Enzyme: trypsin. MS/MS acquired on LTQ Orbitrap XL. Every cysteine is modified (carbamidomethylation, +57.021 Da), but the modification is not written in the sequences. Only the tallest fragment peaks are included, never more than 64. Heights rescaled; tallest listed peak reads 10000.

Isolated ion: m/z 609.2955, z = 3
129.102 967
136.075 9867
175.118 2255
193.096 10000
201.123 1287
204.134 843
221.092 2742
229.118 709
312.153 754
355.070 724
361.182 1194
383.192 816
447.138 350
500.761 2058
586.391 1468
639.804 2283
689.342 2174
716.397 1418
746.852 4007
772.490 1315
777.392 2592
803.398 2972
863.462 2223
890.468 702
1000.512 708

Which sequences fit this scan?
GYLDVYDHFELLGER (secure, 99%)

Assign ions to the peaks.
136.075 = immonium Y; 175.118 = y1; 193.096 = a2; 201.123 = int(LD-CO); 221.092 = b2; 229.118 = int(LD); 361.182 = y3; 500.761 = y8++; 639.804 = y10++; 689.342 = y11++; 716.397 = y6; 746.852 = y12++; 803.398 = y13++; 863.462 = y7; 1000.512 = y8